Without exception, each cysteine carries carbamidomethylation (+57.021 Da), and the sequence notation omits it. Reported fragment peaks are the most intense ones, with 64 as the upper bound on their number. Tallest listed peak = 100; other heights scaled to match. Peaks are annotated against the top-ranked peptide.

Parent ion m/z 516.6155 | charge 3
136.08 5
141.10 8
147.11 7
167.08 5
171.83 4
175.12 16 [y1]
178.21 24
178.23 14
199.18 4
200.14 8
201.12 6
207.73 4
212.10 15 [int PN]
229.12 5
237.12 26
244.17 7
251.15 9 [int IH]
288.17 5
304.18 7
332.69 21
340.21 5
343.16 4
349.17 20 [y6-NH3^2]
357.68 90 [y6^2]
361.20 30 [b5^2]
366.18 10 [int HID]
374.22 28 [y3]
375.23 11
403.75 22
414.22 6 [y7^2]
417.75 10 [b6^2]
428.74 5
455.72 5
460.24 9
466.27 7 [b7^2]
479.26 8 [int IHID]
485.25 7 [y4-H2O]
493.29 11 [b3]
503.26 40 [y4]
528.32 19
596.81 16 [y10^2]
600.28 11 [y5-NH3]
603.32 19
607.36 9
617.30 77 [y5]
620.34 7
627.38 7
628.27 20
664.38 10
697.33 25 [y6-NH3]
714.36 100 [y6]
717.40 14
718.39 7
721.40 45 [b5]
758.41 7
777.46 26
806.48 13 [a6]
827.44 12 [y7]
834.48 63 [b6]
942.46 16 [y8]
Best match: K[+114.0429]IHIDLPNEQAR (confident, 99%)
Modifications: a diglycine remnant of ubiquitin on K1
Monoisotopic mass: 1546.8216 Da
Matched intensity: 65%
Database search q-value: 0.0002
From protein: 26S proteasome regulatory subunit 10B (PSMC6, P62333)
Protein positions: 298-309
Protein's organism: Homo sapiens
Order taken from the database: K1-I2, Q10-A11

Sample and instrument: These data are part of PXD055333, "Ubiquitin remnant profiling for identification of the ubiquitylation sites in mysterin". organism=Homo sapiens. Conditions of this sample: strain: HEK293T; material: cells; genotype: mysterin RZ finger mutant (H4509A) overexpression; extract: K-ε-GG ubiquitin remnant peptide enrichment. Proteins were digested with trypsin. Fragmentation was carried out by HCD, with Orbitrap Fusion Lumos as the instrument.